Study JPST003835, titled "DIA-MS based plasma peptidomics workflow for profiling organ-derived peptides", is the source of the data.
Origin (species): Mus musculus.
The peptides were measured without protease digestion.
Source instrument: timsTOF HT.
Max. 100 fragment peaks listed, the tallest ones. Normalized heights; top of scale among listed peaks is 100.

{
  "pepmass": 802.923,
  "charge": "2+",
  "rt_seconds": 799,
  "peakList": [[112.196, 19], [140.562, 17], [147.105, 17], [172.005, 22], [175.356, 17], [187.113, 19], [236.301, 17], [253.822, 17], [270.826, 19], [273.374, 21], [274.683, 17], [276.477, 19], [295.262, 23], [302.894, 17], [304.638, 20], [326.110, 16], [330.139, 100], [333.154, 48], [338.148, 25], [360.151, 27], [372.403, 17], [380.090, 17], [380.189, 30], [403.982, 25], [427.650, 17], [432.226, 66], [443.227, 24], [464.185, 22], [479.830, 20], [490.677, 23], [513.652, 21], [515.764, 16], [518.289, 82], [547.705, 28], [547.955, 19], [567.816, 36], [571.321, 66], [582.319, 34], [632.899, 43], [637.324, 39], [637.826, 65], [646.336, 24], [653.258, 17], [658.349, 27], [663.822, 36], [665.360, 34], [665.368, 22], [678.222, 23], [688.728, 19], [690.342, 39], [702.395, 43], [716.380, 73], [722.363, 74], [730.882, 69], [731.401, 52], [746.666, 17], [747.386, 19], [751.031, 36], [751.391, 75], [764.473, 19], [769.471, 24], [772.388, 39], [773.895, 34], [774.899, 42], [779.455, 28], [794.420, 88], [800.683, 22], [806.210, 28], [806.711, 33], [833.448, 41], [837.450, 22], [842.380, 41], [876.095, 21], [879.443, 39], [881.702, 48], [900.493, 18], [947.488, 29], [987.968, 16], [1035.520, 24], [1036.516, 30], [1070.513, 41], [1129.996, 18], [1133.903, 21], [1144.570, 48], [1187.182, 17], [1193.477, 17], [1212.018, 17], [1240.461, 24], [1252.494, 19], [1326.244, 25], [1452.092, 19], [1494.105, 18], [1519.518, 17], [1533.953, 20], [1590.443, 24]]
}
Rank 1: SGGQLKSGGPAFGQVKS
Assignment confidence: 99%
Calculated mass: 1603.8318 Da
Intensity explained: 26%
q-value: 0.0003
Precursor neutral mass: 1603.831 Da
Fragment assignments:
330.14,b4
333.15,FGQ internal
443.23,b5
518.29,y5
571.32,b6
658.35,b7
665.36,y6
702.40,y14 2+
730.88,y15 2+
772.39,b9
794.42,parent-NH3 2+
833.45,y8
947.49,y10
1070.51,b12-NH3
1144.57,b13